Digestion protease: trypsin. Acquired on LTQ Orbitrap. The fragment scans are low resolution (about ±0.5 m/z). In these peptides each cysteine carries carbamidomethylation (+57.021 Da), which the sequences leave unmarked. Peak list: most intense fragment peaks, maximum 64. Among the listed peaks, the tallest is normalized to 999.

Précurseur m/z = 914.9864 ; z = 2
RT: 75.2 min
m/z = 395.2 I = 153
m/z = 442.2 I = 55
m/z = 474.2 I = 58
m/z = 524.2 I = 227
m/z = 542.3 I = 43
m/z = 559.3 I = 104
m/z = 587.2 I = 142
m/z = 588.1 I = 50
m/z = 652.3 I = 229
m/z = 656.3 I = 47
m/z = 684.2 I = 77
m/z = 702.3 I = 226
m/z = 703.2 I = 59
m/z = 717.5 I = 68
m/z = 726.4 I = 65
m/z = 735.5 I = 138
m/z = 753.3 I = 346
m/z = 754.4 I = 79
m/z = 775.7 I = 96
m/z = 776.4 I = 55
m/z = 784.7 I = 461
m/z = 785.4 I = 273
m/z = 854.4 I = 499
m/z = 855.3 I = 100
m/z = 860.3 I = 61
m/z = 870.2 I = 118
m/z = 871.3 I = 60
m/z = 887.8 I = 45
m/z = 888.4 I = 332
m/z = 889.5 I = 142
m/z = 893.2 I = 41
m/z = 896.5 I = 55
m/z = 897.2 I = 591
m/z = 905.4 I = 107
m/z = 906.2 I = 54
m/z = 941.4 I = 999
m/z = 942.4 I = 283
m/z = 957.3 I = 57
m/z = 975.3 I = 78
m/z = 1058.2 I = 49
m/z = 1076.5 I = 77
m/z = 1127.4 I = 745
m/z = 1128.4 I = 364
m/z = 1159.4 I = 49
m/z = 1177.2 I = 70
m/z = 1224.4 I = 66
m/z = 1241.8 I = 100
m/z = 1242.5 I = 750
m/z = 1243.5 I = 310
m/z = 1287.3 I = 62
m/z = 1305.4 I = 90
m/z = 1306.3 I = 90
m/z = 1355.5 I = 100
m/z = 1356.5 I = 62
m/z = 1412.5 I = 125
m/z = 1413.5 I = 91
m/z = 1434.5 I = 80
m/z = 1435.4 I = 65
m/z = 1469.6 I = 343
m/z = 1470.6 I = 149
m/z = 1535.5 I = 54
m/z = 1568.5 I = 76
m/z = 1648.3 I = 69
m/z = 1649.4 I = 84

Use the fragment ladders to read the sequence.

Neutral mass 1827.958 Da (precursor m/z 914.9864, 2+).

Take water plus a proton (19.018) as the start and read the y series from the C-terminus:
y 395.2: +376.2 = residues left unassigned
y 524.2: +129.0 = E
y 652.3: +128.1 = K/Q
y 753.3: +101.0 = T
y 854.4: +101.1 = T
y 941.4: +87.0 = S
y 1127.4: +186.0 = W
y 1242.5: +115.1 = D
y 1355.5: +113.0 = L/I
y 1412.5: +57.0 = G
y 1469.6: +57.1 = G
The whole peptide (MH+) lies 359.4 above the last y ion, matching residues left unassigned

b series, reading in from the N-terminus, initial value a proton (1.007):
b 474.2: +473.2 = residues left unassigned
b 587.2: +113.0 = L/I
b 702.3: +115.1 = D
b 888.4: +186.1 = W
b 975.3: +86.9 = S
b 1076.5: +101.2 = T
b 1434.5: +358.0 = residues left unassigned
What remains between the final b ion and the whole peptide (MH+, less water)? 376.5 = residues left unassigned

Together the steps give <359.4>GGLDWSTT(K/Q)E<376.2>, with each open stretch written as its mass. Mass does not tell L from I, so L stands for either.

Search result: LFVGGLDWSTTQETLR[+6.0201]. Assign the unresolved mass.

- LFV: calculated 359.221, observed 359.4
- TLR[+6.0201]: calculated 376.253, observed 376.2
Total: 1827.946 Da calculated, 1827.958 Da from the precursor.

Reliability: 99%
Peak identities: 395.2 = y3; 474.2 = b5; 524.2 = y4; 559.3 = a6; 587.2 = b6; 588.1 = b6 iso1; 652.3 = y5; 684.2 = b7-H2O; 702.3 = b7; 703.2 = b7 iso1; 726.4 = y13-H2O++; 735.5 = y13++; 753.3 = y6; 754.4 = y6 iso1; 784.7 = y14++; 854.4 = y7; 855.3 = y7 iso1; 860.3 = a8; 888.4 = b8; 889.5 = b8 iso1; 941.4 = y8; 942.4 = y8 iso1; 957.3 = b9-H2O; 975.3 = b9; 1076.5 = b10; 1127.4 = y9; 1128.4 = y9 iso1; 1159.4 = b11-H2O; 1224.4 = y10-H2O; 1242.5 = y10; 1243.5 = y10 iso1; 1355.5 = y11; 1356.5 = y11 iso1; 1412.5 = y12; 1413.5 = y12 iso1; 1434.5 = b13; 1435.4 = b13 iso1; 1469.6 = y13; 1470.6 = y13 iso1